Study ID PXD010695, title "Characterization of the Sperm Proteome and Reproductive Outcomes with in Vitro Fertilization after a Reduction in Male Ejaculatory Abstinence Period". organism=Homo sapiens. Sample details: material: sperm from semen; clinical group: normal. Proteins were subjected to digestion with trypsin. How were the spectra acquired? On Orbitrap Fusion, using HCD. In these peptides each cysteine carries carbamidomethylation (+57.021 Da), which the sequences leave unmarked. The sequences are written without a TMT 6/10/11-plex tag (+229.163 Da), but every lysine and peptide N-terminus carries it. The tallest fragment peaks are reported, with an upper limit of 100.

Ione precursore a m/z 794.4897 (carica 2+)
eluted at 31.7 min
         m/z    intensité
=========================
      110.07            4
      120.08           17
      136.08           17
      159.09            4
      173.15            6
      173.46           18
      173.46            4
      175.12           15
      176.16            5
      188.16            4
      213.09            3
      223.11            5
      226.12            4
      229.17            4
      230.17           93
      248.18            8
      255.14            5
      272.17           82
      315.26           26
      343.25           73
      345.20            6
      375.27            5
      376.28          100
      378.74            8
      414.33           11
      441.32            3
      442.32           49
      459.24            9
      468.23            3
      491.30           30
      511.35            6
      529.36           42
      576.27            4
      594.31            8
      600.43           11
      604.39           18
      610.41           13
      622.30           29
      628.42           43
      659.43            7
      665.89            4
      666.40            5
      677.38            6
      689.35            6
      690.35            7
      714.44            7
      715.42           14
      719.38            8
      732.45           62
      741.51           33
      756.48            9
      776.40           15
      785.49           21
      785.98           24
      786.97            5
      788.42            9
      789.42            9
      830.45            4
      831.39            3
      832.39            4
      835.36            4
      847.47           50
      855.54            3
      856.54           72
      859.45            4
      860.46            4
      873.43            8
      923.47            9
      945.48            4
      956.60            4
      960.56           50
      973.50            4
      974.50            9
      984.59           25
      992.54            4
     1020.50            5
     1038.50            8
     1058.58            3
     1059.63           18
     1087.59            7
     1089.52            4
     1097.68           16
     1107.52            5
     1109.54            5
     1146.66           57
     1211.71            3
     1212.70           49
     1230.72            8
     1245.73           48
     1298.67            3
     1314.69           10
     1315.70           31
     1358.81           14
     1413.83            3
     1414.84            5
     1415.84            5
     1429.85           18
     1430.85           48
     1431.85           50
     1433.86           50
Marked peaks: y1 +K 376.28, y2 +D 491.30, y3 +I 604.39, y4 +Q 732.45, y5 +D 847.47, y6 +I 960.56, y7 +V 1059.63, y8 +S 1146.66, y9 +V 1245.73, b1 +L 343.25, b2 +V 442.32, b3 +S 529.36, b4 +V 628.42, b5 +I 741.51, b6 +D 856.54, b7 +Q 984.59, b8 +I 1097.68, b9 +D 1212.70, y4-H2O 714.44, y4-NH3 715.42, y5-NH3 830.45, b3-H2O 511.35, b4-H2O 610.41, a1 315.26, a2 414.33, a4 600.43, a7 956.60, prec-H2O++ 785.49, prec-NH3++ 785.98, cleaved tag 230.17
Top hit: LVSVIDQIDK, 0.99
Modifications: only the fixed ones
Formula: C66[13C]8H128N14[15N]2O21
Error: -0.0 ppm
Intensity explained: 60%
Backbone bonds with an ion: 9 of 9
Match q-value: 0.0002
Organism: Homo sapiens
Observed mass: 1586.965 Da
Order not shown by the fragments: none
Likely interfering peptide: DNYPPGFSYADFGPQFTAR [z=3] - y1 175.12, b2 459.24, b3 622.30, y6 719.38, y7 776.40, b6 873.43, y8 923.47, b7 1020.50, y9 1038.50, y10 1109.54